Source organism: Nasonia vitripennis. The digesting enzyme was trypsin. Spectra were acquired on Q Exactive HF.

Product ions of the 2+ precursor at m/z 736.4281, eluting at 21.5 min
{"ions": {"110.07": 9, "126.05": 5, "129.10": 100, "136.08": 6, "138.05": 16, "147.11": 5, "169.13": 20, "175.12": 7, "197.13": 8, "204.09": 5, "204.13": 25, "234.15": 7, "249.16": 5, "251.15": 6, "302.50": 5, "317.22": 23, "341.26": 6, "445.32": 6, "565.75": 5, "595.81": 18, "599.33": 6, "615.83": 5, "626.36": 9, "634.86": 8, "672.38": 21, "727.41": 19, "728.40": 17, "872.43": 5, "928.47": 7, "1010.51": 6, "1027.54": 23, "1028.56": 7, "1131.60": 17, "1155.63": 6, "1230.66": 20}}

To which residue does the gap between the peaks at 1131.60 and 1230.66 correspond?
Subtraction gives 99.06, which matches the residue mass of valine (V) (99.07).

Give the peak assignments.
129.10 y1-H2O; 147.11 y1; 204.13 y2; 317.22 y3; 341.26 b3; 445.32 y4; 615.83 y11^2+; 634.86 b11^2+; 672.38 y12^2+; 727.41 parent-H2O^2+; 928.47 b8; 1010.51 b9-NH3; 1027.54 b9; 1131.60 y10; 1155.63 b10; 1230.66 y11

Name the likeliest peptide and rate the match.
* KLVEQNSEVKLGK [very strong, 99%]